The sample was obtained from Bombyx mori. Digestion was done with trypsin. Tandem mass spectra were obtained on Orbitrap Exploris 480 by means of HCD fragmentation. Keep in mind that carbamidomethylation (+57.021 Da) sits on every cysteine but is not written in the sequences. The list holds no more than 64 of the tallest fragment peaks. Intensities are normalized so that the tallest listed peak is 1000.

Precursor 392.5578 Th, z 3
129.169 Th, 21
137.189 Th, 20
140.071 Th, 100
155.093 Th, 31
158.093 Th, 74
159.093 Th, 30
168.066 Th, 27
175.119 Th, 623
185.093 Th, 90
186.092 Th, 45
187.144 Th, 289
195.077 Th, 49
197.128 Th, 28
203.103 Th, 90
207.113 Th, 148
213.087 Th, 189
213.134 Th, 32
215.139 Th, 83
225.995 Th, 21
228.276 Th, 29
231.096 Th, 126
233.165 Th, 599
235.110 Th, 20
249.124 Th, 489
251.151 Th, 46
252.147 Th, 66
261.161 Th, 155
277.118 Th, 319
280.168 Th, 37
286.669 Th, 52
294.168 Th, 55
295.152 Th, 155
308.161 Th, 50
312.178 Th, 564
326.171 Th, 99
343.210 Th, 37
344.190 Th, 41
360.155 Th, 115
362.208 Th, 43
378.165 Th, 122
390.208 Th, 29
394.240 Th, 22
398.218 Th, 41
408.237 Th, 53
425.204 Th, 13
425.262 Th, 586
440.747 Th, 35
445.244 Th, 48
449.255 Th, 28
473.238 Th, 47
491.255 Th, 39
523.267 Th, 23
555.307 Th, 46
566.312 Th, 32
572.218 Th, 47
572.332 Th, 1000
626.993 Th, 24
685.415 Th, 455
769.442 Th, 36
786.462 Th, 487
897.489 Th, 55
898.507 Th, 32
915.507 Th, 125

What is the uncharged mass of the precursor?
With 1.00728 as the proton mass, (m/z − 1.00728) × 3 = 1174.652 Da.

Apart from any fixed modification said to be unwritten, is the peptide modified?
Negative.

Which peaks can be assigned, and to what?
175.119	y1
312.178	y2
425.262	y3
213.134	y3++
572.332	y4
286.669	y4++
685.415	y5
343.210	y5++
786.462	y6
915.507	y7
261.161	b2
491.255	b4
158.093	y1-NH3
294.168	y2-H2O
295.152	y2-NH3
408.237	y3-NH3
555.307	y4-NH3
769.442	y6-NH3
897.489	y7-H2O
449.255	y7-H2O++
473.238	b4-H2O
233.165	a2
362.208	a3
187.144	internal-TL-CO
197.128	internal-TL-H2O
203.103	internal-ET-CO
213.087	internal-ET-H2O
215.139	internal-TL
231.096	internal-ET
249.124	internal-FE-CO
251.151	internal-IH
277.118	internal-FE
360.155	internal-FET-H2O
378.165	internal-FET
398.218	internal-FIH

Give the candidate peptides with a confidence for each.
{"LFETLFIHR": "secure"}

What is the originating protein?
very-long-chain enoyl-CoA reductase (101742899, A0A8R1WJD8), residues 136 to 144.

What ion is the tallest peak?
The signal at m/z 572.332 is annotated y4: the last 4 residues (FIHR), charge 1+.

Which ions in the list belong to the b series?
b2 and b4.

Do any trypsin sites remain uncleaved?
No site was missed.